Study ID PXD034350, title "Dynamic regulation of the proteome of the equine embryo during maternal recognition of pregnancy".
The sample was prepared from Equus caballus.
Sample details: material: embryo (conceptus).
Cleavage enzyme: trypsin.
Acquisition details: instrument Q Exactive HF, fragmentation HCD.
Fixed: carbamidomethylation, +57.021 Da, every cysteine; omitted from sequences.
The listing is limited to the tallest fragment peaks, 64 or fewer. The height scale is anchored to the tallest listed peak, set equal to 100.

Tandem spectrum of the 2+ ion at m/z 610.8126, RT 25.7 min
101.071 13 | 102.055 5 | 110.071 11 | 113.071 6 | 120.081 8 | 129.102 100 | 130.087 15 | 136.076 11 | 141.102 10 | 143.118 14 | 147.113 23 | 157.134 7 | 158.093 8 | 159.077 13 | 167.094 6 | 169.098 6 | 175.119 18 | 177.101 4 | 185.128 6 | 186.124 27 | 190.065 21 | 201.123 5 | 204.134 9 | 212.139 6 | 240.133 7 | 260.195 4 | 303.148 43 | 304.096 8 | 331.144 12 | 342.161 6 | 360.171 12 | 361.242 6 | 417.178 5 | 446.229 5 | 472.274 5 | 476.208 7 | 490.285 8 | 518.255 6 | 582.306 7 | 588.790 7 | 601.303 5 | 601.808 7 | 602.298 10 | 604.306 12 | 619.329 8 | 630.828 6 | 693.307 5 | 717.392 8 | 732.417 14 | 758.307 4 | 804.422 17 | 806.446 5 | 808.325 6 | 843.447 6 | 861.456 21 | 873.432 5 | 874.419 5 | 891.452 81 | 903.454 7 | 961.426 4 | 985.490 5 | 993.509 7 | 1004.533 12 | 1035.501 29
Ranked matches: unidentified
Neutral mass: 1219.611 Da